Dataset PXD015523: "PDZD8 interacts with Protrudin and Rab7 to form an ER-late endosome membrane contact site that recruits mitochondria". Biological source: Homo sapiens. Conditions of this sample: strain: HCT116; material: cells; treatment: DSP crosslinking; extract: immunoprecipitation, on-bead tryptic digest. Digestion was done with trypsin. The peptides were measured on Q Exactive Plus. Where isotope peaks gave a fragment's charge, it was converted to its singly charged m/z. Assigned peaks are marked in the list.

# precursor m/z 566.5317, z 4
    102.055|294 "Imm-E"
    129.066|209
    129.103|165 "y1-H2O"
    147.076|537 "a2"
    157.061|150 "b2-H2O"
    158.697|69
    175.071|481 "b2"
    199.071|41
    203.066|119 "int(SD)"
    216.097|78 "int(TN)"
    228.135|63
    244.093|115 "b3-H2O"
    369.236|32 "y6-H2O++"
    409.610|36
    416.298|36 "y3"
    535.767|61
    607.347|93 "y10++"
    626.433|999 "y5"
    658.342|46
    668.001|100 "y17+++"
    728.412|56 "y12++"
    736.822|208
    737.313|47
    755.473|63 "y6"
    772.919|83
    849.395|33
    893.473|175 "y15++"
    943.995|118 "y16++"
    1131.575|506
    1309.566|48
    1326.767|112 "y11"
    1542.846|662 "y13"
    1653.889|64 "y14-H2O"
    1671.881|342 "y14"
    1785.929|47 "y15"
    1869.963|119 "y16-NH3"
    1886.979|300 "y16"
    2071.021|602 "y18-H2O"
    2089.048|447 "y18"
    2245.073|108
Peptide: SSSDTNESEIKSNEEPLLRK
Reliability: 99%
Modified residues: none | Formula: C92H155N27O39 | Precursor mass error: +0.1 ppm | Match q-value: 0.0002 | Order not shown by the fragments: K11-E14, P16-L17, L18-K20